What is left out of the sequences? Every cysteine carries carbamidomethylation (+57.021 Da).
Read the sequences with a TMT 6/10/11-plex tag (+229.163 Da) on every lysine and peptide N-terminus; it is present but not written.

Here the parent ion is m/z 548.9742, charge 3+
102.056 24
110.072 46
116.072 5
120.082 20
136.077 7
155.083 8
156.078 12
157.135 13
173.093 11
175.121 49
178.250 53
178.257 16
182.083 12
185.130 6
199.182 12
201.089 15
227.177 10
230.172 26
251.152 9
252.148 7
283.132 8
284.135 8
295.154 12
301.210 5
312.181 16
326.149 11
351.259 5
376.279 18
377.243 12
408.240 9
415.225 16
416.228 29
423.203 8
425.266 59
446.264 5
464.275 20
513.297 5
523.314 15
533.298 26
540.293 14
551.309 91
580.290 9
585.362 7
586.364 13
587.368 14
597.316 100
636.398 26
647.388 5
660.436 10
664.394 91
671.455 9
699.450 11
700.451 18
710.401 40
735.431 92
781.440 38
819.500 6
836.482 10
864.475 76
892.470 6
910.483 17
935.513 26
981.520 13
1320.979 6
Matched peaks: {"175.12": "y1", "312.18": "y2", "425.27": "y3", "540.29": "y4", "597.32": "y5", "710.40": "y6", "781.44": "y7", "910.48": "y8", "981.52": "y9", "377.24": "b1", "464.28": "b2", "551.31": "b3", "664.39": "b4", "735.43": "b5", "864.48": "b6", "935.51": "b7", "295.15": "y2-NH3", "408.24": "y3-NH3", "580.29": "y5-NH3", "892.47": "y8-H2O", "446.26": "b2-H2O", "533.30": "b3-H2O", "523.31": "a3", "636.40": "a4", "836.48": "a6", "157.14": "int LA-CO", "173.09": "int AE-CO", "185.13": "int LA", "201.09": "int AE", "251.15": "int LH", "423.20": "int GDLH", "102.06": "imm. E", "110.07": "imm. H", "120.08": "imm. F", "230.17": "cleaved tag"}
Putative peptide: FSSLAEALGDLHR
P(correct): 99%
Alternatives: n/a
Modified residues: only the fixed ones
Molecular formula: C70[13C]4H118N19[15N]O22
Matched intensity: 75%
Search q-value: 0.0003
Protein's organism: Desulfitobacterium hafniense

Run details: Material from Desulfitobacterium hafniense DCB-2 was analysed. Recorded for this sample: strain: DCB-2; material: cells; extract: OFF-Gel peptide fraction; fraction: 05. Proteolytic enzyme: trypsin. MS instrument: Orbitrap Fusion Lumos | fragmentation: HCD.